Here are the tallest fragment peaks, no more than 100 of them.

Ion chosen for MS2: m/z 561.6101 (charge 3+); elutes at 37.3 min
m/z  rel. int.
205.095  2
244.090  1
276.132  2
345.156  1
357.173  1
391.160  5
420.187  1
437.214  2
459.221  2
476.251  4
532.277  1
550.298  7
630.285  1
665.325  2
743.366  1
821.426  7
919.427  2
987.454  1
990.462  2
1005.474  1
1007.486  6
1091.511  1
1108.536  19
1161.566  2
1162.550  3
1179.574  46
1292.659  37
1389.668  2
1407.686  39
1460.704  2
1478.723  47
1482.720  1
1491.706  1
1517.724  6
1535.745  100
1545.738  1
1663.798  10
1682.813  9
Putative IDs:
1. FGADLATADRDIFDR | 0.99
Modifications: none
Mass error: +1.5 ppm
Bond coverage: 11 of 14
Protein match: Serine hydroxymethyltransferase (glyA, Q9A8J6)
Position in protein: 11-25
Organism: Caulobacter vibrioides
Stretches of unproven order: A8-D9, F13-R15
Explained peaks: 205.095 = b2, 276.132 = b3, 391.160 = b4, 420.187 = y3-NH3, 437.214 = y3, 550.298 = y4, 665.325 = y5, 821.426 = y6, 919.427 = y7-NH3, 990.462 = y8-NH3, 1007.486 = y8, 1091.511 = y9-NH3, 1108.536 = y9, 1161.566 = y10-H2O, 1162.550 = y10-NH3, 1179.574 = y10, 1292.659 = y11, 1389.668 = y12-H2O, 1407.686 = y12, 1460.704 = y13-H2O, 1478.723 = y13, 1517.724 = y14-H2O, 1535.745 = y14, 1682.813 = precursor

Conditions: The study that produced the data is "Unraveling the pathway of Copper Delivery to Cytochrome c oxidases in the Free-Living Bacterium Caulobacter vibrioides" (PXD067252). The specimen is from Caulobacter vibrioides NA1000. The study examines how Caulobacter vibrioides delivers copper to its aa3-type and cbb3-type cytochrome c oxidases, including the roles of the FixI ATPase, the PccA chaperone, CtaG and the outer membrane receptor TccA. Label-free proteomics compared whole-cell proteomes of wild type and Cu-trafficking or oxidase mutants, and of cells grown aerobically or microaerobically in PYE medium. The sample: strain: NA1000; material: whole cells. Digested with trypsin. The mass spectrometer was timsTOF Pro.